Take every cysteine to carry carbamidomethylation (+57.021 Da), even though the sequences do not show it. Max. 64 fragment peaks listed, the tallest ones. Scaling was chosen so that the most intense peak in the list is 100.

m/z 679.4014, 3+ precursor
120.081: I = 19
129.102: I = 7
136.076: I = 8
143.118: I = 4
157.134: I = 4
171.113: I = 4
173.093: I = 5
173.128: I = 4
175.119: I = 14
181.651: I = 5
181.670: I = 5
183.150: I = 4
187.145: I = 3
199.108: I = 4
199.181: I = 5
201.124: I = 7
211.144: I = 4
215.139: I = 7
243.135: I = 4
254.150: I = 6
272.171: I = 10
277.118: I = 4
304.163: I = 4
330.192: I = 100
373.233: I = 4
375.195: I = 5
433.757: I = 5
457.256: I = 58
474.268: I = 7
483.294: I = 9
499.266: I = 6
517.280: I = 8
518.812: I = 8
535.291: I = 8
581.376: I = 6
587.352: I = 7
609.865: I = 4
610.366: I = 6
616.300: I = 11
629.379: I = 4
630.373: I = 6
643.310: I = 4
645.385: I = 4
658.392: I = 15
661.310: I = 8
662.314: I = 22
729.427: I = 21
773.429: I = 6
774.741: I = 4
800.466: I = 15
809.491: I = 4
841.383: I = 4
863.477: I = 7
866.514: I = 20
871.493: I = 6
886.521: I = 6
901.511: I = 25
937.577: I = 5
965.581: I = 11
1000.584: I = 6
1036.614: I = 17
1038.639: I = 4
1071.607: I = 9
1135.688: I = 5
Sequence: RTPLLLDGVAVTAAALVAER, 0.99
Monoisotopic mass: 2035.1790 Da; Precursor error: +1.7 ppm; Explained intensity: 36%; Cleavages seen: 14 of 19; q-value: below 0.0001; Source protein: Nicotinate-nucleotide--dimethylbenzimidazole phosphoribosyltransferase (cobT, P9WP85); Location: 254-273; Neutral mass: 2035.182 Da
Peak assignments: 175.119 is y1 +R, 304.163 is y2 +E, 375.195 is y3 +A, 474.268 is y4 +V, 587.352 is y5 +L, 658.392 is y6 +A, 729.427 is y7 +A, 800.466 is y8 +A, 901.511 is y9 +T, 1000.584 is y10 +V, 1071.607 is y11 +A, 581.376 is b5, 809.491 is b7 +LD, 866.514 is b8 +G, 433.757 is b8(2+), 965.581 is b9 +V, 483.294 is b9(2+), 1036.614 is b10 +A, 518.812 is b10(2+), 1135.688 is b11 +V, 609.865 is b12-H2O(2+), 610.366 is b12-NH3(2+), 645.385 is b13-H2O(2+)

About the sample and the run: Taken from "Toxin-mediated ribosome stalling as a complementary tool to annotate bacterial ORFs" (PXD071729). The sample comes from Mycobacterium tuberculosis H37Rv. The study uses induction of the ribosome-stalling toxin VapC4 in Mycobacterium tuberculosis to find newly synthesized proteins and help annotate open reading frames. A vapC4 expression plasmid was induced (or not) with anhydrotetracycline in a parental strain and a vapBC4 deletion strain, and nascent proteins were labelled and enriched. The proteins had been digested by trypsin. Measurements were performed with Orbitrap Eclipse as the instrument.